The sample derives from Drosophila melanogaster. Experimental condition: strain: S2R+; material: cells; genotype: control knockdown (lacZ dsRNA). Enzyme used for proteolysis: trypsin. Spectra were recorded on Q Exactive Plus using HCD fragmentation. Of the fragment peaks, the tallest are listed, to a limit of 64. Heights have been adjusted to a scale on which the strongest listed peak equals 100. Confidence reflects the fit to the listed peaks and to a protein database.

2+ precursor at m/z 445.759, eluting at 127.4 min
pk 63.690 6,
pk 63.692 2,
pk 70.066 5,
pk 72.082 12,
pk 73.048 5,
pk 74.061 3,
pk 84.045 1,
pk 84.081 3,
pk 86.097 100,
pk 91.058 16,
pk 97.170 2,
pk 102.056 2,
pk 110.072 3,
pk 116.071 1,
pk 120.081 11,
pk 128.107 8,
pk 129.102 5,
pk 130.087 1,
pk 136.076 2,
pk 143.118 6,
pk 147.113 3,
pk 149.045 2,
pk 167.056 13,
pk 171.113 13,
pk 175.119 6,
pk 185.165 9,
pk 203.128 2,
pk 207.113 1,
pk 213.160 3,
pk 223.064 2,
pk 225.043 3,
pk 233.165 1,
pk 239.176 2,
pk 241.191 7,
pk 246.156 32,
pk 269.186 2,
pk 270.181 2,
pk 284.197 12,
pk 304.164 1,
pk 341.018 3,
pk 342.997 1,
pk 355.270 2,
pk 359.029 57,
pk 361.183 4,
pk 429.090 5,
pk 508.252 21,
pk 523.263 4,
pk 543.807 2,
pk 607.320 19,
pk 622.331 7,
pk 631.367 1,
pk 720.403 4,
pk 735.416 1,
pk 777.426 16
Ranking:
1) LGLVFDAR (prob. 0.99)
Molecular formula: C41H67N11O11; Bonds covered: 7 of 7; Neutral mass: 889.503 Da
Explained peaks:
pk 63.690 6 <?>,
pk 63.692 2 <?>,
pk 70.066 5 <?>,
pk 72.082 12 <Imm-V>,
pk 73.048 5 <?>,
pk 74.061 3 <?>,
pk 84.045 1 <?>,
pk 84.081 3 <?>,
pk 86.097 100 <Imm-L/I>,
pk 91.058 16 <?>,
pk 97.170 2 <?>,
pk 102.056 2 <?>,
pk 110.072 3 <?>,
pk 116.071 1 <?>,
pk 120.081 11 <Imm-F>,
pk 128.107 8 <?>,
pk 129.102 5 <?>,
pk 130.087 1 <?>,
pk 136.076 2 <?>,
pk 143.118 6 <a2>,
pk 147.113 3 <?>,
pk 149.045 2 <?>,
pk 167.056 13 <?>,
pk 171.113 13 <b2>,
pk 175.119 6 <y1>,
pk 185.165 9 <internal LV-CO>,
pk 203.128 2 <?>,
pk 207.113 1 <?>,
pk 213.160 3 <internal LV>,
pk 223.064 2 <?>,
pk 225.043 3 <?>,
pk 233.165 1 <?>,
pk 239.176 2 <?>,
pk 241.191 7 <?>,
pk 246.156 32 <y2>,
pk 269.186 2 <?>,
pk 270.181 2 <internal GLV>,
pk 284.197 12 <b3>,
pk 304.164 1 <y5++>,
pk 341.018 3 <?>,
pk 342.997 1 <?>,
pk 355.270 2 <?>,
pk 359.029 57 <?>,
pk 361.183 4 <y3>,
pk 429.090 5 <?>,
pk 508.252 21 <y4>,
pk 523.263 4 <?>,
pk 543.807 2 <?>,
pk 607.320 19 <y5>,
pk 622.331 7 <?>,
pk 631.367 1 <?>,
pk 720.403 4 <y6>,
pk 735.416 1 <?>,
pk 777.426 16 <y7>